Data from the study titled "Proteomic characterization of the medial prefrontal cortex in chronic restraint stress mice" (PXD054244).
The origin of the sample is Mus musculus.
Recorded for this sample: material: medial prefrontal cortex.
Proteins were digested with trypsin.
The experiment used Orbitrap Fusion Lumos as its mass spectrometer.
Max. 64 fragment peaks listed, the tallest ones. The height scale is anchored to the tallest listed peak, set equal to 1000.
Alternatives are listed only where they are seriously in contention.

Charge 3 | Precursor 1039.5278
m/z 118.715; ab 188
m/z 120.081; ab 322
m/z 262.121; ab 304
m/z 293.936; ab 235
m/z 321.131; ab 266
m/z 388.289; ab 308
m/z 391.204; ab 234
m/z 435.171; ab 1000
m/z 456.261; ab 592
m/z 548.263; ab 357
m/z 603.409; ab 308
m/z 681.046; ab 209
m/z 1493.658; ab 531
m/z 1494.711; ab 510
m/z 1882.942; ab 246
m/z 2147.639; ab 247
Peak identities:
Imm-F: 120.08
int. FGG: 262.12
b2: 321.13
b4: 435.17
y4: 456.26
b5: 548.26
y15: 1493.66
Best match: (ac)-MFGGLSSWLGLK(tmtpro)PPEGAAAEGEEPPSR
P(correct): 60%
Not ruled out: none found